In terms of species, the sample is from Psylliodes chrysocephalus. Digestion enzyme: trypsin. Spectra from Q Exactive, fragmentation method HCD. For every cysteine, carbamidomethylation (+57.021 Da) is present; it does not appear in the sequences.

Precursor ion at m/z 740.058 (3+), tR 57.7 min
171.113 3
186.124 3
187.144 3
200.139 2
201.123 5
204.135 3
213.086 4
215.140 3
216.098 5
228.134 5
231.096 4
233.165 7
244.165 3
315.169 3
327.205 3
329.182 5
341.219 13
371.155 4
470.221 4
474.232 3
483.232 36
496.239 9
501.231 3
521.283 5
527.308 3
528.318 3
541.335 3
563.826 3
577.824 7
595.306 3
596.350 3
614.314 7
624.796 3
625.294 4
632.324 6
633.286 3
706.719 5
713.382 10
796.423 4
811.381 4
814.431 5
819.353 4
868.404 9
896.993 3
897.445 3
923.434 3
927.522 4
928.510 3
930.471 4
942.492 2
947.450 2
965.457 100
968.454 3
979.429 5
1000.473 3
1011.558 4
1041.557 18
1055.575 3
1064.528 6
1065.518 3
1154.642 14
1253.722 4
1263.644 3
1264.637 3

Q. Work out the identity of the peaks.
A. {"496.24": "y4", "595.31": "y5 +V", "811.38": "y7 +SE", "868.40": "y8 +G", "965.46": "y9 +P", "483.23": "y9²⁺", "1064.53": "y10 +V", "186.12": "b2 +GK", "315.17": "b3 +E", "501.23": "b5 +DA", "614.31": "b6 +L", "713.38": "b7 +V", "814.43": "b8 +T", "927.52": "b9 +L", "1041.56": "b10 +N", "521.28": "b10²⁺", "1154.64": "b11 +L", "577.82": "b11²⁺", "947.45": "y9-H2O", "474.23": "y9-H2O²⁺", "796.42": "b8-H2O", "187.14": "TL-CO internal", "200.14": "LN-CO internal", "201.12": "VT internal", "215.14": "TL internal", "228.13": "LN internal", "327.21": "NLV internal", "329.18": "TLN internal", "341.22": "LNL internal", "371.16": "PGSE internal", "633.29": "PGSEVY internal"}

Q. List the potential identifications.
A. GKEDALVTLNLVPGSEVYGEK
Confidence: 99%
Alternatives: none

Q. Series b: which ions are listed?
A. b2, b3, b5, b6, b7, b8, b9, b10 and b11.